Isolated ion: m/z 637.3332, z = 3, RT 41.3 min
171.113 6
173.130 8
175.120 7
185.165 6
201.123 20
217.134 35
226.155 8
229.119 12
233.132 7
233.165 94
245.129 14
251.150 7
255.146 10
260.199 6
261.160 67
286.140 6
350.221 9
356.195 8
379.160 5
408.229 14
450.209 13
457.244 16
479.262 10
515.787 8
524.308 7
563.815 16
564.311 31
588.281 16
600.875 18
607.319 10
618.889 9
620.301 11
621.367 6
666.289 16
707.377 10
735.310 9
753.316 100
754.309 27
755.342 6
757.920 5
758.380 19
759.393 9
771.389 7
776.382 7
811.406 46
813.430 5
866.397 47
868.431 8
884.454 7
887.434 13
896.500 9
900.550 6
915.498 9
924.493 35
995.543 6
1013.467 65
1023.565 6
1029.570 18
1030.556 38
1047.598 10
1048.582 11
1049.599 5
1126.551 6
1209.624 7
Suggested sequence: VIHEQFGIVEGLMTTVH
P(correct): 99%
Molecular formula: C86H136N22O25S
Precursor error: +0.5 ppm
Intensity explained: 23%
Bonds covered: 12 of 16
Protein: Glyceraldehyde-3-phosphate dehydrogenase (GAPDHS, A0A8U0RYL2)
Neutral mass: 1908.978 Da
Peak assignments: a2 185.17, y4++ 229.12, y2 255.15, int. VEG 286.14, b3 350.22, y3 356.20, y4 457.24, b4 479.26, y5 588.28, b5 607.32, y13-H2O++ 707.38, y7 758.38, b7 811.41, y8 887.43, a8 896.50, b8 924.49, b9 1023.57, b11 1209.62

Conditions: Origin (species): Mustela nigripes. Sample conditions: material: semen (pooled by diet group); method: C18 nanoLC 60 min, Orbitrap Exploris 480, data-dependent acquisition. Proteolytic enzyme: trypsin.